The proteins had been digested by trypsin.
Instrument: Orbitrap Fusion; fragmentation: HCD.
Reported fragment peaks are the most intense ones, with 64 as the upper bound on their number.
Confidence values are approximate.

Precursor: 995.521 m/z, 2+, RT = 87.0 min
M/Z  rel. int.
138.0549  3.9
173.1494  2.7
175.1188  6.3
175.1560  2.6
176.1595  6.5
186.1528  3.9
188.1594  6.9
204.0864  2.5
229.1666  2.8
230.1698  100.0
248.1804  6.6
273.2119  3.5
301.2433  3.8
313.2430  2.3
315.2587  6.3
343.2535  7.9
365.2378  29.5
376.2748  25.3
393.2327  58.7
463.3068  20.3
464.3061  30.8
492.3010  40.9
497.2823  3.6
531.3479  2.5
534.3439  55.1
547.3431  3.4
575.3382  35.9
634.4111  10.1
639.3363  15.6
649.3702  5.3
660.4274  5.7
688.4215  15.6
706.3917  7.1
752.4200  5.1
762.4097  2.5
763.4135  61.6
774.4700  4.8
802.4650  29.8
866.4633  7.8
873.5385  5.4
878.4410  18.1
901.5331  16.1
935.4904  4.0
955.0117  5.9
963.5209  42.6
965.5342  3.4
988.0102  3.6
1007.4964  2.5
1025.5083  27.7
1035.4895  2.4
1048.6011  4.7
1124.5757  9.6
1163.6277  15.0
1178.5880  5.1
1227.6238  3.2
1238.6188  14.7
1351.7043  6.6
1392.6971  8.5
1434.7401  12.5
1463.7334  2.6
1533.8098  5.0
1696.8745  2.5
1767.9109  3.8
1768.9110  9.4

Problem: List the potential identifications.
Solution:
- [TMT6plex]-YVM[Oxidation]INVFDGGDASK[TMT6plex] [99%]

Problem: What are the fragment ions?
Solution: y1 +K[TMT6plex] 376.2748, y2 +S 463.3068, y3 +A 534.3439, y4 +D 649.3702, y5 +G 706.3917, y6 +G 763.4135, y7 +D 878.4410, y8 +F 1025.5083, y9 +V 1124.5757, y10 +N 1238.6188, y11 +I 1351.7043, b1 +[TMT6plex]-Y 393.2327, b2 +V 492.3010, b3 +M[Oxidation] 639.3363, b4 +I 752.4200, b5 +N 866.4633, b6 +V 965.5342, b8 +FD 1227.6238, y8-H2O 1007.4964, y12-CH4SO 1434.7401, y13-CH4SO 1533.8098, b3-CH4SO 575.3382, b4-CH4SO 688.4215, b5-CH4SO 802.4650, b6-CH4SO 901.5331, b7-CH4SO 1048.6011, b8-CH4SO 1163.6277, b11-CH4SO 1392.6971, b12-CH4SO 1463.7334, a1 365.2378, a2 464.3061, precursor-CH4SO^2 963.5209, tag ion 230.1698

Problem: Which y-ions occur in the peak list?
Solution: y1, y2, y3, y4, y5, y6, y7, y8, y9, y10 and y11.

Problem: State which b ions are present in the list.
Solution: b1, b2, b3, b4, b5, b6 and b8.

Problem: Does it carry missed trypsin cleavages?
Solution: None were missed.

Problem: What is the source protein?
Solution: Sex-regulated protein janus-A (janA, P20348), residues 38 to 51 (not unique: other genes encoding it, 1).